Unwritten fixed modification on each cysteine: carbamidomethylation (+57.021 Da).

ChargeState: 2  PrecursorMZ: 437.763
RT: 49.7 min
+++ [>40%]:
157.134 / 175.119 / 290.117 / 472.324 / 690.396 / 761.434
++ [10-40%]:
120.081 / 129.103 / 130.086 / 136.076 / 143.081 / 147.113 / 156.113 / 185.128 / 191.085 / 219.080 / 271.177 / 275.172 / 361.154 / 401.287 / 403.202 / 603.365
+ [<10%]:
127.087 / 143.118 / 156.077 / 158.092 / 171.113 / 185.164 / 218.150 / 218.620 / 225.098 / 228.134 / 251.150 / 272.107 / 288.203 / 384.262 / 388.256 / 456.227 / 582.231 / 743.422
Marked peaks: 175.119 [y_1] | 288.203 [y_2] | 401.287 [y_3] | 472.324 [y_4] | 603.365 [y_5] | 690.396 [y_6] | 761.434 [y_7] | 185.128 [b_2] | 403.202 [b_4] | 158.092 [y_1-NH3] | 271.177 [y_2-NH3] | 384.262 [y_3-NH3] | 743.422 [y_7-H2O] | 456.227 [b_5-H2O] | 157.134 [a_2] | 191.085 [internal SM-CO] | 219.080 [internal SM] | 272.107 [internal ASM-H2O] | 290.117 [internal ASM] | 361.154 [internal ASMA]
Leading candidate: IASMAIIR, probability 99%
Modified residues: none; Elemental formula: C38H71N11O10S; Calculated monoisotopic mass: 873.5106 Da; Species: Proteus mirabilis; Residues the ladder does not order: none

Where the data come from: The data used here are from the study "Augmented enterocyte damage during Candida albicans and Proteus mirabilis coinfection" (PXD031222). The study's record names Candida albicans and Proteus mirabilis HI4320. Sample conditions: strain: HI4320; medium: KBM cell culture medium; treatment: none (unconditioned medium); time: 5 h. The digestion used trypsin. Instrument = Q Exactive HF.